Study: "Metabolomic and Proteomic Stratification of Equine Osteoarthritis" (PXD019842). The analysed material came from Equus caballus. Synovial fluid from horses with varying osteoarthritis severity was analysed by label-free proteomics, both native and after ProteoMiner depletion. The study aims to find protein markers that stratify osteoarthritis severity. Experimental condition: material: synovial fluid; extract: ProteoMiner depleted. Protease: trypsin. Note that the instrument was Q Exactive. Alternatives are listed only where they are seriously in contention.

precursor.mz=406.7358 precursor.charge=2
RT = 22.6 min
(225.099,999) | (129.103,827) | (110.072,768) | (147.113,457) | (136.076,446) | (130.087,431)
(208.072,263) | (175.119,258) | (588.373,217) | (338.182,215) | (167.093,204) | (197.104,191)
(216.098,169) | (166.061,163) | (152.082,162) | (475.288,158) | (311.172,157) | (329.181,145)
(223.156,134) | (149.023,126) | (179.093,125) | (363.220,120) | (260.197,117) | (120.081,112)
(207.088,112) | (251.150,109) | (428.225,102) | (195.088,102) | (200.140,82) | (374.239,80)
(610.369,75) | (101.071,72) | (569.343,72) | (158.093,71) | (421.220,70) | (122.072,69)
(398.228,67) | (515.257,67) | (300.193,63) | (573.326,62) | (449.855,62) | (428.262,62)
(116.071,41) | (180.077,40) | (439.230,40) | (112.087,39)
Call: SHITNLK
Probability: 99%
Modifications: none; Elemental formula: C35H61N11O11; Theoretical neutral mass: 811.4552 Da; Precursor error: +2.3 ppm; Bonds covered: 6 of 6; Specificity: one end was not made by the enzyme
Peak assignments: 110.072 immonium H | 129.103 y(1)-H2O | 130.087 y(1)-NH3 | 147.113 y(1) | 197.104 a(2) | 207.088 b(2)-H2O | 216.098 TN internal | 223.156 HI-CO internal | 225.099 b(2) | 251.150 HI internal | 260.197 y(2) | 311.172 ITN-H2O internal | 329.181 ITN internal | 338.182 b(3) | 363.220 y(6)++ | 374.239 y(3) | 421.220 b(4)-H2O | 439.230 b(4) | 475.288 y(4) | 588.373 y(5)